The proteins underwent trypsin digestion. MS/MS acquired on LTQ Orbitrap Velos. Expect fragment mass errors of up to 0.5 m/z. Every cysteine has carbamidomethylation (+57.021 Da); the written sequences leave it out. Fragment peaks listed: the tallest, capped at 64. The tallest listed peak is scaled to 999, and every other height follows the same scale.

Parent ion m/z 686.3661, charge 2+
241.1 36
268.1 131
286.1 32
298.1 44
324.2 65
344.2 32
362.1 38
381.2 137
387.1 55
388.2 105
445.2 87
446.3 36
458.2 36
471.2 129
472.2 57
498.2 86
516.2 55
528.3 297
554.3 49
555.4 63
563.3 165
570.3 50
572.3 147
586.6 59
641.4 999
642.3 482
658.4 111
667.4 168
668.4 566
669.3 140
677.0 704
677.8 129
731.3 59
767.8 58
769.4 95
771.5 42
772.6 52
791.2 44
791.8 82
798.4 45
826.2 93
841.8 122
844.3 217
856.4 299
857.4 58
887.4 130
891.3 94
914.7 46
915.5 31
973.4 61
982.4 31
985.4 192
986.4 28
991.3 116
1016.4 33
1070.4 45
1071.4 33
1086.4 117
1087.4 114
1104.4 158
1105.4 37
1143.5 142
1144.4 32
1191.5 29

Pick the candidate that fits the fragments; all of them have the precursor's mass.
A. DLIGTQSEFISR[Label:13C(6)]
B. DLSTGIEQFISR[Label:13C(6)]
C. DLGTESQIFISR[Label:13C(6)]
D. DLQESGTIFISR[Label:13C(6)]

Select C (DLGTESQIFISR[Label:13C(6)]).

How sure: almost certain
What each peak is: [(268.1, "y2"), (286.1, "b3"), (381.2, "y3"), (387.1, "b4"), (498.2, "b5-H2O"), (516.2, "b5"), (528.3, "y4"), (563.3, "y10-H2O²⁺"), (572.3, "y10²⁺"), (641.4, "y5"), (642.3, "y5 iso1"), (677.0, "precursor-H2O²⁺"), (731.3, "b7"), (769.4, "y6"), (826.2, "b8-H2O"), (844.3, "b8"), (856.4, "y7"), (857.4, "y7 iso1"), (973.4, "b9-H2O"), (985.4, "y8"), (986.4, "y8 iso1"), (991.3, "b9"), (1086.4, "y9 or b10-H2O"), (1104.4, "b10"), (1105.4, "b10 iso1"), (1143.5, "y10"), (1144.4, "y10 iso1"), (1191.5, "b11")]